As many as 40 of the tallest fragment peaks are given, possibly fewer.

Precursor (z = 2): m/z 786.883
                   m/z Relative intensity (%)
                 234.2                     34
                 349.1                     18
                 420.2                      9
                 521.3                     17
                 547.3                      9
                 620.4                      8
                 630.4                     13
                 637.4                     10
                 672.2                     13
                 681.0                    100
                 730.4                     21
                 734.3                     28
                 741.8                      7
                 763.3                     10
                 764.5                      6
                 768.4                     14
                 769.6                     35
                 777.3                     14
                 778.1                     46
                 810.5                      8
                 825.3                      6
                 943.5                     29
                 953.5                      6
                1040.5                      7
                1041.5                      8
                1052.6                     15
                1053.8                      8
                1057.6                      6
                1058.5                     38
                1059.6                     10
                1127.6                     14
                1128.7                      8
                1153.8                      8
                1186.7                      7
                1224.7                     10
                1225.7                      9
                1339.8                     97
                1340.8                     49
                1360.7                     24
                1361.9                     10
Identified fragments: 234.2 (y2+), 349.1 (y3+), 420.2 (y4+), 521.3 (y5+), 620.4 (y6+), 630.4 (b6+), 637.4 (y11++), 681.0 (y12++), 730.4 (y13++), 778.1 (p-H2O++), 943.5 (y8+), 953.5 (b8+), 1040.5 (y9-H2O+), 1041.5 (y9-NH3+), 1052.6 (b9+), 1053.8 (b9+ M+1), 1058.5 (y9+), 1059.6 (y9+ M+1), 1153.8 (b10+), 1186.7 (y10+), 1224.7 (b11+), 1225.7 (b11+ M+1), 1339.8 (b12+), 1340.8 (b12+ M+1), 1360.7 (y12+), 1361.9 (y12+ M+1)
Call: IVSSKDYC[+57.0215]VTAN[+0.9840]SK, probability 99%
Modified residues: carbamidomethylation on C8 and deamidation on N12 | Molecular formula: C66H109N17O25S | Monoisotopic mass: 1571.7501 Da | Intensity explained: 77% | Backbone bonds with an ion: 11 of 13 | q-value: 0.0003 | Protein: L-lactate dehydrogenase A chain (Ldha, P06151) | Protein positions: 77-90 | Order not fixed by the main ion series: Y7-C8, S13-K14

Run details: The sample was obtained from Mus musculus. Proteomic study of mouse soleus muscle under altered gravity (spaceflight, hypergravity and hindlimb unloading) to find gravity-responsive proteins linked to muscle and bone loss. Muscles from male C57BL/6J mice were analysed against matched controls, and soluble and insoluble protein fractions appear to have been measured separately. The proteins underwent trypsin digestion. Spectra from LTQ Orbitrap Elite, fragmentation method CID. Low-resolution MS/MS; allow 0.5 m/z on fragment masses.